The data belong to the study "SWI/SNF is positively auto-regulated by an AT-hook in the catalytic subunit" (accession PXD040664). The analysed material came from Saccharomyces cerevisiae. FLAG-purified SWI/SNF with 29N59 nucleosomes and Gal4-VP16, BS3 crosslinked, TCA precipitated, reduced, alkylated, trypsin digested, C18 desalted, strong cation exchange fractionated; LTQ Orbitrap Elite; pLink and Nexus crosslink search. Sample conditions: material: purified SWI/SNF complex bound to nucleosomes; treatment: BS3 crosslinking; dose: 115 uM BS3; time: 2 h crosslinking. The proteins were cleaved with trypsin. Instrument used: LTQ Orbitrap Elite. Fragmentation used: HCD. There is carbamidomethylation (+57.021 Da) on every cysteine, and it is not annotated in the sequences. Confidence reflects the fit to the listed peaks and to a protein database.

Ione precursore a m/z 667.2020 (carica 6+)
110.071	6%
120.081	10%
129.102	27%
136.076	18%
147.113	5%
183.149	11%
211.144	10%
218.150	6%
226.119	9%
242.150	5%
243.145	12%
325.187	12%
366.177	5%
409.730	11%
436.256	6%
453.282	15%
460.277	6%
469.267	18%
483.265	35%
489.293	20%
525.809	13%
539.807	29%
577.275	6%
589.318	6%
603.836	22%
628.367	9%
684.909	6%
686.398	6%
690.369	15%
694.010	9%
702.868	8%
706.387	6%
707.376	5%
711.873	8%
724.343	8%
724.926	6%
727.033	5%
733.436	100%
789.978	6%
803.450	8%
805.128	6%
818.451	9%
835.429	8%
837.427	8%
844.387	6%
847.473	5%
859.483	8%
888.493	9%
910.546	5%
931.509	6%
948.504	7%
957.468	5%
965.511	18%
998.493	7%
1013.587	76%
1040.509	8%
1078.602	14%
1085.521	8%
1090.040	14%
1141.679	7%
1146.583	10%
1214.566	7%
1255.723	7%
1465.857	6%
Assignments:
110.07	immonium H
120.08	immonium F
129.10	y1-H2O
136.08	immonium Y
147.11	y1
183.15	int(IP-CO)
211.14	int(IP)
218.15	y2
242.15	int(LQ)
243.15	int(NK)
325.19	int(PLN)
366.18	int(HDL)
409.73	b7^2+
453.28	int(PLNK)
460.28	y4
483.27	b8^2+
489.29	y13^3+
539.81	b9^2+
577.28	int(PHDLN)
589.32	y5
603.84	b10^2+
628.37	y11^2+
684.91	y12^2+
686.40	b6-H2O
690.37	y6
694.01	b17^3+
702.87	b12-H2O^2+
711.87	b12^2+
724.34	int(PHDLNF)
724.93	y13-NH3^2+
727.03	b18^3+
733.44	y13^2+
789.98	y14^2+
803.45	y7
805.13	y21^3+
818.45	b7
859.48	y22^3+
888.49	y23^3+
910.55	y16^2+
931.51	y24^3+
1013.59	y9
1040.51	b17^2+
1078.60	b9
1090.04	b18^2+
1141.68	y10
1146.58	b19^2+
1255.72	y11
1465.86	y13
Shortlist:
* KIPHDLNFLQESYEVEHVIQIPLNKPLLTEELAK | 0.99
PTMs: none
Formula: C184H293N45O54
Calculated mass: 3997.1565 Da
Mass error: +3.0 ppm
Matched intensity: 83%
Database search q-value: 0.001
From protein: Transcription initiation factor TFIID subunit 14 (TAF14, P35189)
Position in protein: 100-133
Taxon: Saccharomyces cerevisiae
Precursor neutral mass: 3997.168 Da
Order not fixed by the main ion series: K1-N7, E14-H17, P26-L27, E31-L32